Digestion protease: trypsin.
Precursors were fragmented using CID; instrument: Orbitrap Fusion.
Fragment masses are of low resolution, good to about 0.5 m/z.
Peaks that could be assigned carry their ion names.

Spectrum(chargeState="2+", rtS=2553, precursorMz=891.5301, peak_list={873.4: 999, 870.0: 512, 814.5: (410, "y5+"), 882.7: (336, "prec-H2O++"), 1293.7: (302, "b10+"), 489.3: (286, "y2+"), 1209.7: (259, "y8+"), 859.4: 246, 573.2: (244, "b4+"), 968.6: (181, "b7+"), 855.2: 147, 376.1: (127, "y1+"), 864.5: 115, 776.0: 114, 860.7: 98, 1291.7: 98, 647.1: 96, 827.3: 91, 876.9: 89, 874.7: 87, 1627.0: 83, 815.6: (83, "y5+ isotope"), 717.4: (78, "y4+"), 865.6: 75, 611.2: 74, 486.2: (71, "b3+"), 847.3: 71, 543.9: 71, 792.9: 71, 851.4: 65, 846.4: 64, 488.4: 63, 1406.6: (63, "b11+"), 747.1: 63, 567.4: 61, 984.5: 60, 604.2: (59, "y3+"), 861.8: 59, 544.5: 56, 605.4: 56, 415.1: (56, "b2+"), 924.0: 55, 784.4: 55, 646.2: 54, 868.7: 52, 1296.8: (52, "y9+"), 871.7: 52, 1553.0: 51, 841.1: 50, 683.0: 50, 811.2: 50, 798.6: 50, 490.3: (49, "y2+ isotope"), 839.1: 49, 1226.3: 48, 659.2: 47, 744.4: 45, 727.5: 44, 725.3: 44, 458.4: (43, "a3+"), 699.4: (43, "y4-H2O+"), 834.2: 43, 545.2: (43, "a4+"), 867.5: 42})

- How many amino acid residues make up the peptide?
  It contains 12 residues.

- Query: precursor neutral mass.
  1781.046 Da, i.e. (m/z − 1.00728) × 2.

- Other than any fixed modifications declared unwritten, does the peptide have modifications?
  Yes, list a TMT 6/10/11-plex tag on the N-terminus, acetylation on K7 and a TMT 6/10/11-plex tag on K12.

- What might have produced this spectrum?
  [TMT6plex]-ANASPQK[Acetyl]PLDLK[TMT6plex]
Confidence in the match: 0.99
Competing matches: none

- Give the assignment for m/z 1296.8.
  Peak m/z 1296.8 -> y9+: the last 9 residues (SPQKPLDLK), charge 1+.

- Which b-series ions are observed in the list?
  b2, b3, b4, b7, b10 and b11.

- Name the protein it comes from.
  Nuclear receptor corepressor 2 (NCOR2, Q9Y618), residues 953 to 964.

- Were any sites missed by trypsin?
  None.